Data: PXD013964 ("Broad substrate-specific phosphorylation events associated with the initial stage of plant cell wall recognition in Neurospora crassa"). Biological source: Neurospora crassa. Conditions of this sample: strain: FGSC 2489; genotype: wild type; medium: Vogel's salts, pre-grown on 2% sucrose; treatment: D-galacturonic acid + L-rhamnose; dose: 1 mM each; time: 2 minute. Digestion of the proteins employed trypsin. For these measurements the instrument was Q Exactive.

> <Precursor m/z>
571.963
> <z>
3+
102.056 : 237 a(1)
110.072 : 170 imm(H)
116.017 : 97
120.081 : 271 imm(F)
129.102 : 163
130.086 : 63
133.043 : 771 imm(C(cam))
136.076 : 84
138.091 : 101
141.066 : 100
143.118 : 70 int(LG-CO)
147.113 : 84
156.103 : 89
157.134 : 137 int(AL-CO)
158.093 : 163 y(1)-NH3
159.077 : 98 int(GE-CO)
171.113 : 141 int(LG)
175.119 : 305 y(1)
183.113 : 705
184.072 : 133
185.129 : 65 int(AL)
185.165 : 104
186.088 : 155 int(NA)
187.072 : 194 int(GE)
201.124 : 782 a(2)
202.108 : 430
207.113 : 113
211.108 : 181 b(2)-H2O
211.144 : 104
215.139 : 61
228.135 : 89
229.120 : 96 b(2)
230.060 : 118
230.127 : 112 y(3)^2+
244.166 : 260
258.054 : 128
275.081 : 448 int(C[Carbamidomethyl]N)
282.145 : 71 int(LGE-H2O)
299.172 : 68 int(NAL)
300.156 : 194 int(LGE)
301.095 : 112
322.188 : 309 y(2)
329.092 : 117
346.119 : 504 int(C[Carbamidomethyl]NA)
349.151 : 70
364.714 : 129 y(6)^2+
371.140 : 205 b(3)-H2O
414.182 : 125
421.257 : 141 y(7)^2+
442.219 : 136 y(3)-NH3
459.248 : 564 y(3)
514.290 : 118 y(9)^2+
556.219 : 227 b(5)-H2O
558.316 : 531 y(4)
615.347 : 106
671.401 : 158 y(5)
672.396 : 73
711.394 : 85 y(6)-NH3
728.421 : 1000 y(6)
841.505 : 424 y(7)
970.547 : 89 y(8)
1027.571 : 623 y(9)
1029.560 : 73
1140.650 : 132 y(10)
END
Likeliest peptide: EVC[Carbamidomethyl]NALGELGLVHFR
Confidence in the match: 0.99
PTMs: carbamidomethylation on C3 | Elemental formula: C75H120N22O22S | Monoisotopic mass: 1712.8668 Da | Matched intensity: 73% | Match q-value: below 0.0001 | Residues whose order the peaks leave open: E1-V2, C3-A5